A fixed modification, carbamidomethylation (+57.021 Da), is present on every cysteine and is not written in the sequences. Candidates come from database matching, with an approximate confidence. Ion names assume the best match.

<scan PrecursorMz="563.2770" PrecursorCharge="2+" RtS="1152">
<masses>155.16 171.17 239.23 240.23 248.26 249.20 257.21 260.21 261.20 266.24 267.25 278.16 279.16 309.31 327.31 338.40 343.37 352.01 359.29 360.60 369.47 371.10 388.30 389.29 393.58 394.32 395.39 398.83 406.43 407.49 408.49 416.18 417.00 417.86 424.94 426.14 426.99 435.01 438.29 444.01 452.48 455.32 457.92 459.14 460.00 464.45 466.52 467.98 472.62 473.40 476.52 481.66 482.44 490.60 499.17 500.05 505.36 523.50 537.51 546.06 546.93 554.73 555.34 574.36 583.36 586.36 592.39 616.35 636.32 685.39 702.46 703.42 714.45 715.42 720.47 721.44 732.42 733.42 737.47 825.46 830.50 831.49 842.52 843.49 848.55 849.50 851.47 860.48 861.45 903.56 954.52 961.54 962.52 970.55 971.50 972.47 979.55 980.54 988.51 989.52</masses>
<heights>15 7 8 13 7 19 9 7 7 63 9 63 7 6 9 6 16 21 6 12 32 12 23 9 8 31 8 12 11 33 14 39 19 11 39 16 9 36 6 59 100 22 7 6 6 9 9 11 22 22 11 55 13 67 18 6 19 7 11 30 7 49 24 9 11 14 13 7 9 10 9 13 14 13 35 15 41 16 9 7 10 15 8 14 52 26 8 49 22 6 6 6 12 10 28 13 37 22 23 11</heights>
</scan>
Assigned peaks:
- 278.16: y2 +MQ
- 732.42: y6
- 860.48: y7 +K
- 988.51: y8 +Q
- 266.24: b2 +HQ
- 394.32: b3 +K
- 592.39: b5 +PT
- 720.47: b6 +Q
- 848.55: b7 +Q
- 424.94: b7++
- 979.55: b8 +M
- 260.21: y2-H2O
- 714.45: y6-H2O
- 842.52: y7-H2O
- 843.49: y7-NH3
- 970.55: y8-H2O
- 971.50: y8-NH3
- 248.26: b2-H2O
- 249.20: b2-NH3
- 574.36: b5-H2O
- 702.46: b6-H2O
- 703.42: b6-NH3
- 830.50: b7-H2O
- 831.49: b7-NH3
- 961.54: b8-H2O
- 962.52: b8-NH3
- 554.73: parent-H2O++
- 395.39: b3 M+1
- 721.44: b6 M+1
- 733.42: y6 M+1
- 849.50: b7 M+1
- 861.45: y7 M+1
- 972.47: y8-NH3 M+1
- 980.54: b8 M+1
- 989.52: y8 M+1
First choice: HQKPTQQMQ
How sure: 99%
Share of listed intensity explained: 43%; Backbone bonds with an ion: 7 of 8; Neutral mass: 1124.539 Da; Peptide ends: one end was not made by the enzyme; Order not shown by the fragments: P4-T5

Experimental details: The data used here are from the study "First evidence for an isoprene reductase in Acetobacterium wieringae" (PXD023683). Recorded for this sample: organism: enrichment culture (Acetobacterium wieringae and Comamonas sp.); material: cells; medium: H2/bicarbonate minimal medium; treatment: isoprene; time: 10 days. Proteins were proteolysed with trypsin. Instrument: Orbitrap Fusion Lumos, HCD. Fragment tolerance: 0.5 m/z.